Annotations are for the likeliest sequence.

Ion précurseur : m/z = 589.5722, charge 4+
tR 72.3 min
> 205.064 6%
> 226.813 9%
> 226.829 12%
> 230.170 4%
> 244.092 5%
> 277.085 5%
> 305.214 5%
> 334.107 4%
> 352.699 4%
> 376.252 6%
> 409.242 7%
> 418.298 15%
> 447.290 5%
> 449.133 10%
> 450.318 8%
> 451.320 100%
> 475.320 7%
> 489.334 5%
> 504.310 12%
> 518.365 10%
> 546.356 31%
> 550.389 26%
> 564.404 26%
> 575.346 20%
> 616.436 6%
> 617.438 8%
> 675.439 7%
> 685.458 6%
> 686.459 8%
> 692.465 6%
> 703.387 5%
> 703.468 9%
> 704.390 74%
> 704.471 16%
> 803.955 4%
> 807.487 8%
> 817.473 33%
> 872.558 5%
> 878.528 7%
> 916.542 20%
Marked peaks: y1 (451.32) | b5 (704.39) | b6 (817.47) | y2 (564.40) | b7 (916.54) | b4 (575.35) | b3 (504.31) | internal GM[Oxidation]ED (449.13) | y4 (807.49) | y5 (878.53) | y3-NH3 (675.44) | internal GM[Oxidation] (205.06) | y3 (692.47) | b1 (376.25) | internal DQ (244.09) | b2 (447.29) | intact tag (305.21) | internal M[Oxidation]E (277.09) | internal GM[Oxidation]E (334.11)
Top candidate: [TMTpro]-AAGAELVGM[Oxidation]EDLADQIK[TMTpro] - 99%
Elemental formula: C89[13C]14H173N21[15N]4O34S
Monoisotopic mass: 2354.2649 Da
Mass error: -2.2 ppm
Explained intensity: 64%
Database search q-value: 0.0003
Neutral mass: 2354.260 Da
Residues whose order the peaks leave open: G8-L12

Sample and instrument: enzyme=trypsin. Acquisition instrument: Orbitrap Fusion Lumos.